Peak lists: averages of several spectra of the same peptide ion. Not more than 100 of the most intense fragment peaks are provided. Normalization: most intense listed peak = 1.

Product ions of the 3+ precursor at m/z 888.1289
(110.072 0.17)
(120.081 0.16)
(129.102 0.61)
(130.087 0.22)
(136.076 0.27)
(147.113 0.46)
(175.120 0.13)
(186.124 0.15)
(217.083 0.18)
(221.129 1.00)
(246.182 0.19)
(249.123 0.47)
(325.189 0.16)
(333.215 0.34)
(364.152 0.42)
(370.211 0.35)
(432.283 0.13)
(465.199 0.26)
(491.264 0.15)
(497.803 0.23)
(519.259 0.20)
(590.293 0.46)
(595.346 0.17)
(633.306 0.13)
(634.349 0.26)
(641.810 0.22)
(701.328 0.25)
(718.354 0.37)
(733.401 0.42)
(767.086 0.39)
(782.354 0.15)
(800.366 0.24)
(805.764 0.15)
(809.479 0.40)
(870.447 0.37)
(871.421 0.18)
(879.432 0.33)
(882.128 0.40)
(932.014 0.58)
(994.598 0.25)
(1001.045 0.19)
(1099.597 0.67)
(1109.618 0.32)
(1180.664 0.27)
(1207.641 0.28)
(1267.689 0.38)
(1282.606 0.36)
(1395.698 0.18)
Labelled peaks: y1 +K 147.11, y2 +V 246.18, y3 +S 333.22, y4 +V 432.28, y5 +Y 595.35, y7 +TL 809.48, y9 +GK 994.60, y9^2 497.80, y10 +D 1109.62, y11 +A 1180.66, y12 +S 1267.69, y12^2 634.35, y18^2 932.01, y21^2 +PTH 1099.60, y22^3 +T 767.09, y23^2 +D 1207.64, b2 +TF 249.12, b3 +D 364.15, b4 +T 465.20, b7 +PTH 800.37, b12 1282.61, b12^2 641.81, b13 +L 1395.70, y1-18 129.10, y1-17 130.09, b7-18 782.35, a2 221.13, p-18^3 882.13, int GK 186.12, int DT 217.08, imm H 110.07, imm F 120.08, imm Y 136.08
Best match: TFDTPTHPNSLALSADGKTLYVSVK [almost certain, 99%]
Elemental formula: C119H188N30O39; Calculated mass: 2661.3650 Da; Matched intensity: 74%; Bonds covered: 15 of 24; Protein: Uncharacterized protein YncE (yncE, P76116); Protein positions: 309-333

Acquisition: This sample is of Escherichia coli origin. The data were collected using HCD fragmentation.